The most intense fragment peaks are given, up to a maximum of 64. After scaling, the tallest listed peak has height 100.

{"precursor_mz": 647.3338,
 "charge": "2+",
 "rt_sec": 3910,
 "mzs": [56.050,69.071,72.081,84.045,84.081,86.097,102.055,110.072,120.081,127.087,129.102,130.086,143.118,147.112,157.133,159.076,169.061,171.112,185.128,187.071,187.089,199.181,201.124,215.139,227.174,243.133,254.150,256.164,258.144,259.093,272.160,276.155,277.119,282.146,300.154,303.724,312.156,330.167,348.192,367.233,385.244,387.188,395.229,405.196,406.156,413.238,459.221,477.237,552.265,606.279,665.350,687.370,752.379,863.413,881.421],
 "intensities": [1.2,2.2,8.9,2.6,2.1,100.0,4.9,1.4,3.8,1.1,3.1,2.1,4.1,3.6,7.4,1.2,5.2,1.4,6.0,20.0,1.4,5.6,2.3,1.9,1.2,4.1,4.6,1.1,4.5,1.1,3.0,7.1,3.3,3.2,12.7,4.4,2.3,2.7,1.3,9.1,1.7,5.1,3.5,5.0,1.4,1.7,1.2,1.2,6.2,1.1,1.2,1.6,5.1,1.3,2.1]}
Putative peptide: EGLIESLFEEK - 99%
Modified residues: none
Molecular formula: C58H92N12O21
Calculated monoisotopic mass: 1292.6500 Da
Intensity explained: 82%
Bonds covered: 9 of 10
Organism: Fructobacillus tropaeoli
Order not shown by the fragments: E1-G2
What each peak is: y1 at 147.112, y2 at 276.155, y3 at 405.196, y4 at 552.265, y5 at 665.350, y6 at 752.379, y7 at 881.421, b2 at 187.071, b3 at 300.154, b4 at 413.238, y1-18 at 129.102, y1-17 at 130.086, y2-18 at 258.144, y3-18 at 387.188, y7-18 at 863.413, b2-18 at 169.061, b3-18 at 282.146, b4-18 at 395.229, a1 at 102.055, a2 at 159.076, a3 at 272.160, a4 at 385.244, GL-28 internal at 143.118, GL internal at 171.112, LI-28 internal at 199.181, SL internal at 201.124, IE-28 internal at 215.139, LI internal at 227.174, IE internal at 243.133, EE internal at 259.093, FE internal at 277.119, IES-18 internal at 312.156, IES internal at 330.167, SLF internal at 348.192, FEE internal at 406.156, imm. E-18 at 84.045, imm. K-17 at 84.081, imm. L/I at 86.097, imm. F at 120.081

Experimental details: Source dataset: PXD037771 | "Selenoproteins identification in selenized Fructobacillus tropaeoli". Biological source: Fructobacillus tropaeoli. The sample: strain: CRL 2034; material: cell-free extract; medium: MRSf; time: 24 h growth; extract: size-exclusion chromatography selenium peak fraction, trypsin digest. The protein sample was treated with trypsin for digestion. Tandem mass spectra were obtained on Q Exactive HF by means of HCD fragmentation.